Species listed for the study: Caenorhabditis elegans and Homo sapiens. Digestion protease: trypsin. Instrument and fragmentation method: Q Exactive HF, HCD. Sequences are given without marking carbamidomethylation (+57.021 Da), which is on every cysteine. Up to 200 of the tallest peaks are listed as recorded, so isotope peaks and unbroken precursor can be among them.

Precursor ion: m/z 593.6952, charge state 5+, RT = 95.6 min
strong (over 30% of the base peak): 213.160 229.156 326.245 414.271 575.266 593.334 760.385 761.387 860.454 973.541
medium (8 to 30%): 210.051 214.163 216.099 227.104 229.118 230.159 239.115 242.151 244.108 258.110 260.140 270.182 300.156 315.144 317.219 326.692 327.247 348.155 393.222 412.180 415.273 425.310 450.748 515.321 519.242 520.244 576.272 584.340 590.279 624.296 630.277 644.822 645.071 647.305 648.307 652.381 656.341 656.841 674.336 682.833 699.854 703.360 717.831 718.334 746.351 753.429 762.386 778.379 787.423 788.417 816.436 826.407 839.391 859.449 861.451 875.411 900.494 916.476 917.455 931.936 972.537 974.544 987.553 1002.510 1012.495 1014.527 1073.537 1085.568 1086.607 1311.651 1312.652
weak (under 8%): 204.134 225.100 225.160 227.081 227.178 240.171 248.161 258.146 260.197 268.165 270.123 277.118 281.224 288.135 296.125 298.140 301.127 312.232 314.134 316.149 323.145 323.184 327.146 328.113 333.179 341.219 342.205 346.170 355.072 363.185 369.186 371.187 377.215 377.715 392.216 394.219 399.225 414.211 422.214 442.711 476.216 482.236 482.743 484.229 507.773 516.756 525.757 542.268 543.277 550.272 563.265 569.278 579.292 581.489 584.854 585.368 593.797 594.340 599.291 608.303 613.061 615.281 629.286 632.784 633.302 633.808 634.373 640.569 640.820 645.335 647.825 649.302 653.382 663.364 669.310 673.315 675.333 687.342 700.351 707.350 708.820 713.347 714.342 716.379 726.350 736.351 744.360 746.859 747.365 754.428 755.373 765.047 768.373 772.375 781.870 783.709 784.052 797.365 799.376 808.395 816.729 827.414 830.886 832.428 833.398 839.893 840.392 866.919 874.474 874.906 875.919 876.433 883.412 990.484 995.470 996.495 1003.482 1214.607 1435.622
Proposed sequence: TTWGAVGHGALYHSQSPEANFTHTPGLK - high
PTMs: none; Molecular formula: C133H194N38O40; Calculated mass: 2963.4315 Da; Explained intensity: 18%; Taxon: Caenorhabditis elegans
Fragment assignments:
mz,ion
260.197,y2
317.219,y3
326.692,y6²⁺
377.215,y7²⁺
377.715,y7²⁺ isotope
414.271,y4
415.273,y4 isotope
450.748,y8²⁺
507.773,y9²⁺
515.321,y5
590.279,parent-NH3⁵⁺
599.291,y11-NH3²⁺
634.373,y6-H2O
647.825,y12-NH3²⁺
652.381,y6
653.382,y6 isotope
656.341,y12²⁺
656.841,y12²⁺ isotope
699.854,y13²⁺
700.351,y13²⁺ isotope
753.429,y7
754.428,y7 isotope
755.373,y14-NH3²⁺
783.709,y22³⁺
816.729,y23³⁺
866.919,b17-H2O²⁺
883.412,b25³⁺
900.494,y8
931.936,b18-NH3²⁺
1014.527,y9
1085.568,y10
1214.607,b12
1311.651,y12
1312.652,y12 isotope
Probably mixed in: VLLVLQEQDK/2 at m/z 592.85, with b2 213.160, b3 326.245, b4 425.310, y4 519.242, y6 760.385, y7 859.449, y8 972.537